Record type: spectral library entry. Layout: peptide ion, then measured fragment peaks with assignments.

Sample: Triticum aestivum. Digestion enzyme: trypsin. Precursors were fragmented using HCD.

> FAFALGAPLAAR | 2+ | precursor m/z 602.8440
120.081 100% (imm. F)
129.103 15%
130.087 4%
136.076 6%
147.114 7%
159.093 7%
171.113 20% (int. LG)
175.088 7%
175.119 16% (y1+)
183.150 4%
185.165 16%
191.119 28% (a2+)
199.108 8%
212.104 15%
213.161 4%
216.136 5%
219.113 48% (b2+)
225.767 3%
228.135 9%
245.129 4%
249.126 3%
282.183 4% (int. APL)
287.174 5%
289.652 4%
290.151 12% (int. AFA)
294.182 4%
302.115 3%
311.171 8%
321.161 6%
327.205 3%
328.186 6%
332.198 6% (int. FAL)
344.147 4%
362.240 6%
366.182 21% (b3+)
380.197 5%
392.198 3%
398.205 4%
437.220 4% (b4+)
461.312 4%
479.261 4%
509.277 3%
510.315 6%
527.332 26% (y5+)
572.343 3%
581.287 6%
589.371 6%
598.369 10% (y6+)
655.390 76% (y7+)
688.439 14%
694.377 4%
711.368 5%
768.474 40% (y8+)
782.470 4%
787.505 7%
839.512 27% (y9+)
871.425 4%
879.483 4%
880.469 4%
909.469 4%
986.586 12% (y10+)
995.486 11%
1015.612 9%
1114.692 6%
Conf.: near certain

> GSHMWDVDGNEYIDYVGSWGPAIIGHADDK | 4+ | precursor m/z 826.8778
110.072 14% (imm. H)
120.081 17%
129.103 15% (y1-H2O+)
130.066 11%
130.087 6% (y1-NH3+)
136.076 100% (imm. Y)
147.113 15% (y1+)
159.092 29% (imm. W)
169.098 6% (int. PA)
172.072 8% (int. GN)
175.120 12%
183.150 6%
187.109 6%
201.124 7% (int. ID-CO)
225.775 22%
229.120 11% (int. ID)
235.146 6%
244.094 6% (int. NE)
249.160 10%
251.104 10% (int. DY-CO)
262.140 11% (y2+)
279.099 18% (int. DY)
282.122 11% (b3+)
287.102 7% (int. DGN)
301.116 7% (int. GNE)
326.169 8%
377.167 6% (y3+)
392.184 13% (int. YID)
413.167 8% (b4+)
423.224 6%
440.250 7%
448.206 9% (y4+)
518.775 6% (y10++)
519.282 9%
547.289 9% (y11++)
585.256 9% (y5+)
599.241 8% (b5+)
614.741 12% (b11++)
642.290 33% (y6+)
662.361 9%
712.357 17% (y14++)
713.342 7%
714.267 12% (b6+)
755.373 35% (y7+)
761.889 9% (y15++)
813.340 16% (b7+)
814.330 7%
843.408 6% (y16++)
868.450 13% (y8+)
889.365 8%
900.940 9% (y17++)
928.365 10% (b8+)
947.420 6%
957.455 8%
1036.550 23% (y10+)
1093.571 31% (y11+)
1099.430 7% (b10+)
1100.433 10%
1228.471 23% (b11+)
1279.652 10% (y12+)
1392.558 6%
1423.695 19% (y14+)
2436.604 6%
2968.642 12%
Conf.: very likely

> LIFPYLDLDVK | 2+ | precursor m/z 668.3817
110.072 25%
120.081 100% (imm. F)
129.103 33% (y1-H2O+)
130.086 13% (y1-NH3+)
136.076 48% (imm. Y)
143.119 9%
147.113 24% (y1+)
155.082 6%
157.098 5%
157.135 7%
158.094 5%
159.092 13%
167.082 7%
169.134 8%
171.114 9%
173.093 6%
173.129 8%
175.119 29%
183.114 7%
183.150 32%
185.092 6%
185.129 8%
185.166 9%
187.109 8%
187.145 7%
197.128 12%
199.108 5%
199.181 21% (a2+)
201.123 16%
211.145 23%
213.088 6%
213.160 7%
215.140 9%
225.762 5%
225.790 5%
227.103 8%
227.175 18% (b2+)
228.136 7%
229.120 8%
232.142 6%
242.151 5%
246.182 8% (y2+)
261.126 6%
268.131 7%
282.184 6%
310.215 6%
311.215 6%
322.179 8%
569.281 6%
587.329 6%
605.311 11%
640.354 6%
651.328 5%
690.387 8%
773.443 7%
827.473 6%
828.471 11%
865.471 8% (y7+)
895.479 7%
895.978 11%
899.510 7%
900.519 11%
962.521 10% (y8+)
1109.573 8% (y9+)
Conf.: near certain

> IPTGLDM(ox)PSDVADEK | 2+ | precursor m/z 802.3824
110.072 100%
120.081 55%
129.103 83% (y1-H2O+)
130.087 24% (y1-NH3+)
136.076 53%
147.113 37% (y1+)
158.094 15%
171.114 17%
175.120 52%
183.150 26% (a2+)
186.125 14%
199.109 23%
199.182 12%
211.146 20% (b2+)
225.763 17%
228.135 11%
252.110 33%
256.131 11% (int. PTG)
258.146 28% (y2-H2O+)
276.157 30% (y2+)
341.223 15% (a4+)
365.196 15%
369.218 16% (b4+)
391.188 14% (y3+)
462.225 19% (y4+)
478.282 18%
484.244 19% (int. PTGLD)
523.310 23%
555.299 13%
561.292 25% (y5+)
585.265 15%
589.303 12%
590.300 14%
597.330 11% (b6+)
607.325 15%
619.314 23%
628.864 13%
675.853 18%
676.342 17%
713.844 25% (y14-CH4SO++)
714.329 13%
721.363 17%
737.385 17%
738.377 53%
745.838 44% (y14++)
752.425 17%
768.413 26%
770.389 20% (precursor-CH4SO++)
832.442 20%
860.402 54% (y8+)
875.945 26%
919.470 44%
943.445 21% (y9-CH4SO+)
975.502 13%
984.001 23%
1007.438 11% (y9+)
1057.526 13%
1058.490 15%
1093.505 18%
1115.042 11%
1122.465 14% (y10+)
1228.583 20% (y12-CH4SO+)
1292.581 17% (y12+)
1329.622 12% (y13-CH4SO+)
Conf.: near certain